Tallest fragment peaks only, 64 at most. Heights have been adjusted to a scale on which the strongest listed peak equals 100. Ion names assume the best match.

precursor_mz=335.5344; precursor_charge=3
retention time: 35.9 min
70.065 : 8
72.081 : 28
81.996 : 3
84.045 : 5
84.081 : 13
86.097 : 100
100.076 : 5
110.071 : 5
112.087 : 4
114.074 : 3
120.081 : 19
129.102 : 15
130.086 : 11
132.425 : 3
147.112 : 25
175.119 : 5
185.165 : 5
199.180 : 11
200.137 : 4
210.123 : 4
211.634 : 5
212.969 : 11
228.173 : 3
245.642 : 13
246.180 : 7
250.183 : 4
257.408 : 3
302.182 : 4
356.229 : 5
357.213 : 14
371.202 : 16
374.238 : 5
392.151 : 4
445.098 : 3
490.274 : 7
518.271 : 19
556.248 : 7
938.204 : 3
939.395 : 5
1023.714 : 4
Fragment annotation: 147.112: y1 +K; 246.180: y2 +V; 374.238: y3 +Q; 371.202: b3 +VRD; 518.271: b4 +F; 129.102: y1-H2O; 130.086: y1-NH3; 356.229: y3-H2O; 357.213: y3-NH3; 120.081: b2-NH3^2; 490.274: a4; 72.081: imm. V; 84.045: imm. Q-NH3; 84.081: imm. K-NH3; 86.097: imm. L/I; 112.087: imm. R-NH3
Putative peptide: VRDFLQVK
Certainty: confident, 99%
Alternative assignments: none found
Formula: C46H77N13O12
Calculated monoisotopic mass: 1003.5815 Da
Precursor mass error: -0.1 ppm
Intensity explained: 70%
Bond coverage: 5 of 7
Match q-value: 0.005
Protein: Torsin-1A-interacting protein 1 (TOR1AIP1, F1N4E5)
Species: Bos taurus
Order not fixed by the main ion series: V1-D3

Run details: Organism of origin: Bos taurus. Sample details: strain: German Holstein; material: kidney cortex and medulla; medium: total mixed ration, 15% crude protein. Digestion: trypsin. The instrument in this experiment was Q Exactive HF.